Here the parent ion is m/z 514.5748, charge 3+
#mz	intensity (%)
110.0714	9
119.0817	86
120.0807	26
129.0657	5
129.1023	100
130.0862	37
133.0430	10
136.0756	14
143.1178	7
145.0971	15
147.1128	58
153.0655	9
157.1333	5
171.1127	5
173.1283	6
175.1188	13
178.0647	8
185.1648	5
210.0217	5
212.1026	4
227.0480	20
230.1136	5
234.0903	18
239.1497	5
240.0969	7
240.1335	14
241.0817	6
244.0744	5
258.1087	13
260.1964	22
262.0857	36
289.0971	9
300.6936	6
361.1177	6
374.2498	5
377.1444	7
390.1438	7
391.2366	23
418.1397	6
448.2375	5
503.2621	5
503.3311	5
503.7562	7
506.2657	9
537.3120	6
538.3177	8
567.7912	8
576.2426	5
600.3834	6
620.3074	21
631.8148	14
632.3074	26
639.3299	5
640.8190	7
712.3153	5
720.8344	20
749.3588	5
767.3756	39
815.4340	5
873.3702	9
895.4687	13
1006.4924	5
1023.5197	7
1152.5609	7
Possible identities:
1. TC(cam)QEQKFNDMLK, 0.99
Modifications: carbamidomethylation on C2
Precursor mass error: +0.8 ppm
Matched intensity: 66%
Bond coverage: 11 of 11
Taxon: Arabidopsis thaliana
Measured neutral mass: 1540.703 Da
Explained peaks: 147.11 [y(1) +K], 260.20 [y(2) +L], 391.24 [y(3) +M], 506.27 [y(4) +D], 620.31 [y(5) +N], 767.38 [y(6) +F], 895.47 [y(7) +K], 448.24 [y(7) 2+], 1023.52 [y(8) +Q], 1152.56 [y(9) +E], 640.82 [y(10) 2+ +Q], 720.83 [y(11) 2+ +C(cam)], 262.09 [b(2) +TC(cam)], 390.14 [b(3) +Q], 576.24 [b(9) 2+], 129.10 [y(1)-H2O], 130.09 [y(1)-NH3], 749.36 [y(6)-H2O], 503.26 [y(8)-H2O 2+], 503.76 [y(8)-NH3 2+], 631.81 [y(10)-H2O 2+], 632.31 [y(10)-NH3 2+], 712.32 [y(11)-NH3 2+], 244.07 [b(2)-H2O], 234.09 [a(2)], 230.11 [internal-QE-CO], 240.10 [internal-QE-H2O], 258.11 [internal-QE], 289.10 [internal-C(cam)Q], 361.12 [internal-NDM], 377.14 [internal-FND], 418.14 [internal-C(cam)QE], 120.08 [imm F], 133.04 [imm C(cam)]

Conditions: Source species: Arabidopsis thaliana.